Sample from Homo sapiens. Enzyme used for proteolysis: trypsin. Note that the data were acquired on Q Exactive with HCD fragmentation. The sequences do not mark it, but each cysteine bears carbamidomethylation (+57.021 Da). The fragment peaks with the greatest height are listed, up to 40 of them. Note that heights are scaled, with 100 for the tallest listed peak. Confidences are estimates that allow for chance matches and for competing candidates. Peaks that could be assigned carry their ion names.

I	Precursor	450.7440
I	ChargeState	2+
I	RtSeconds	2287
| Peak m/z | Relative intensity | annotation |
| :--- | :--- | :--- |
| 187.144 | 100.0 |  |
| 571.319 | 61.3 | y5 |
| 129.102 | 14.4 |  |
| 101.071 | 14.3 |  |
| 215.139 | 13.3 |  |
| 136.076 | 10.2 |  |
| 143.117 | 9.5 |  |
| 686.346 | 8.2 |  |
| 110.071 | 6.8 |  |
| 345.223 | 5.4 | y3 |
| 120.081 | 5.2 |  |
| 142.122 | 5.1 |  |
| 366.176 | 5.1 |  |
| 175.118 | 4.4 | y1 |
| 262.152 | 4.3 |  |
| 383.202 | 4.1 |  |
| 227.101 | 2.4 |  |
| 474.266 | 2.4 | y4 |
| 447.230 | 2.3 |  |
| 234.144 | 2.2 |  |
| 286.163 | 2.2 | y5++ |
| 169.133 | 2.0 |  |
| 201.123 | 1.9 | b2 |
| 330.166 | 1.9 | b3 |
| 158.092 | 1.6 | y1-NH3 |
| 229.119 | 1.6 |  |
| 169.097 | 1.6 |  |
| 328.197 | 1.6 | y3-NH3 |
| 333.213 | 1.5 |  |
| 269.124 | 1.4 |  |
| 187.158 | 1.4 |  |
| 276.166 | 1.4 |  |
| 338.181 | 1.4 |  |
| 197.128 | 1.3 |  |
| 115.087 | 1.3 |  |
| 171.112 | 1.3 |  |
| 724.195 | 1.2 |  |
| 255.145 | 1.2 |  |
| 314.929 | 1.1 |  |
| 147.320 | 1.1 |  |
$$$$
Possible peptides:
1. LSEPELGR, 98%
Mods: none | Chemical formula: C38H65N11O14 | Calculated monoisotopic mass: 899.4712 Da | Mass error: +2.4 ppm | Bonds covered: 5 of 7 | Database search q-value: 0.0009 | Protein match: Zinc finger protein 488 (ZNF488, Q96MN9) | Measured neutral mass: 899.473 Da